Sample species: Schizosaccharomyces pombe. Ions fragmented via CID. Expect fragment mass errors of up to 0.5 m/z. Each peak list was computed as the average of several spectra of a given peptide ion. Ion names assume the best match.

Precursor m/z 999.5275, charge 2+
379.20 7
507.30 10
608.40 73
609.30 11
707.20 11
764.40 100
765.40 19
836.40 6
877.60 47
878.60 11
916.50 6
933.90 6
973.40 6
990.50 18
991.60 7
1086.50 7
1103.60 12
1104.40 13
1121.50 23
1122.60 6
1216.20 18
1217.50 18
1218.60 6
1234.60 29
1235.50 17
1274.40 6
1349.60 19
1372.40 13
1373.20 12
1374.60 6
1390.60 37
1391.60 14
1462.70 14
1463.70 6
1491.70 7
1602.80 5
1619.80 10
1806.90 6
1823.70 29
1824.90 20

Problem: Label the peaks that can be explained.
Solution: 764.40 [y7]; 608.40 [y5]; 877.60 [y8 or b8]; 1390.60 [b13]; 1823.70 [b17]; 1234.60 [b11]; 1121.50 [y10 or b10]; 1349.60 [y12]; 765.40 [y7 isotope]; 1217.50 [b11-NH3 or y11-H2O]; 1462.70 [y13]; 1391.60 [b13 isotope]; 1104.40 [b10-NH3 or y10-NH3]; 1103.60 [b10-H2O or y10-H2O]; 707.20 [y6]; 609.30 [y5 isotope]; 507.30 [y4]; 1619.80 [b15]; 379.20 [y3]; 1491.70 [b14]; 973.40 [y9-NH3]; 1806.90 [b17-NH3]; 1274.40 [b12-NH3]; 1602.80 [b15-NH3]

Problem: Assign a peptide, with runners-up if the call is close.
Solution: TAYSIINNMIIGVTQGFR (very high)

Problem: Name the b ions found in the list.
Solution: b11, b13, b14, b15 and b17.

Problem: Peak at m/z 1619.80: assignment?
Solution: m/z 1619.80: b15, the first 15 residues (TAYSIINNMIIGVTQ), charge 1+.